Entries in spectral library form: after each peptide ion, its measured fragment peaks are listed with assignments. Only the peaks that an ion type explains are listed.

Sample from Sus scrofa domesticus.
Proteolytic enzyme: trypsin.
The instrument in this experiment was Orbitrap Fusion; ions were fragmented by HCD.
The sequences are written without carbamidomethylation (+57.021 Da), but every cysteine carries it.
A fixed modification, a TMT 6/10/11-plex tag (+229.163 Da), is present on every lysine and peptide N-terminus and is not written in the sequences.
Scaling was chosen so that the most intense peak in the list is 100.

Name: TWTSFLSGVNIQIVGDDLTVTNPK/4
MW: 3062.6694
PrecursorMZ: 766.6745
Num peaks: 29
120.080 41 F immonium
173.128 8 internal-LS-CO
183.112 6 internal-LS-H2O
197.128 6 internal-LT-H2O
201.123 8 internal-LS
214.118 6 internal-VN
214.154 11 internal-IQ-CO
215.139 6 internal-LT
230.170 40 cleaved tag
237.167 7 y2++
242.149 13 internal-IQ
288.082 7 internal-GDD
376.275 63 y1+
387.152 6 internal-VGDD
473.328 100 y2+
587.372 13 y3+
618.346 6 b3+
687.363 9 b4-H2O+
688.419 20 y4+
705.377 16 b4+
787.487 7 y5+
834.430 6 b5-H2O+
852.443 33 b5+
888.537 8 y6+
965.526 18 b6+
1052.560 10 b7+
1109.581 14 b8+
1208.652 9 b9+
1322.688 9 b10+
Posterior probability: 99%

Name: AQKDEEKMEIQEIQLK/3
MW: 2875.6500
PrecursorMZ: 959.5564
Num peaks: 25
230.169 100 cleaved tag
273.211 9 a1+
301.207 12 b1+
376.275 60 y1+
451.277 8 b4++
489.358 30 y2+
617.417 31 y3+
730.499 17 y4+
758.949 19 b7++
824.468 14 b8++
859.535 11 y5+
888.989 57 b9++
901.548 31 b4+
924.034 8 y11++
945.533 20 b10++
953.551 21 prec-H2O+++
987.600 13 y6+
988.558 11 y12++
989.057 25 y12++ isotope
1009.561 18 b11++
1074.081 38 b12++
1100.684 13 y7+
1130.620 11 b13++
1194.645 11 b14++
1195.153 23 b14++ isotope
Posterior probability: 99%